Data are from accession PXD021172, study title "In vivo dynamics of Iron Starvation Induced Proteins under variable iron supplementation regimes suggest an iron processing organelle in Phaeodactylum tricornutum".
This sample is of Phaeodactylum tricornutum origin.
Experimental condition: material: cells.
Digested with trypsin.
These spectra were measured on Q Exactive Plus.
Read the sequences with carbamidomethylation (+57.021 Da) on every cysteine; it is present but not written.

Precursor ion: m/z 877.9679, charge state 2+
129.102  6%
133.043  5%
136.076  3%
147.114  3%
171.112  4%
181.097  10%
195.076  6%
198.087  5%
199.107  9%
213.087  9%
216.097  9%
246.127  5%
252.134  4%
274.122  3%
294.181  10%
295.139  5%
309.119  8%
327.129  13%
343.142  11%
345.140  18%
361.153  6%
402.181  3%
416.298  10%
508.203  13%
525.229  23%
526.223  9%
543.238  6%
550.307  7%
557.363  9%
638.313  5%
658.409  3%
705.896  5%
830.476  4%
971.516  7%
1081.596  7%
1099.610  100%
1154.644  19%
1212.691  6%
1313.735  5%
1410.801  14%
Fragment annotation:
y1-H2O 129.102
y1 147.114
PT-CO internal 171.112
PT-H2O internal 181.097
TN-H2O internal 198.087
PT internal 199.107
b2-H2O 213.087
TN internal 216.097
b3-H2O 327.129
b3 345.140
y3 416.298
b5-H2O 525.229
b5 543.238
y10²⁺ 550.307
b6-H2O 638.313
y13²⁺ 705.896
y7 830.476
y10-H2O 1081.596
y10 1099.610
y11 1212.691
y12 1313.735
y13 1410.801
What it could be:
1) [Acetyl]-STNPTIPTAAEVDRLK - about even
Precursor neutral mass: 1753.921 Da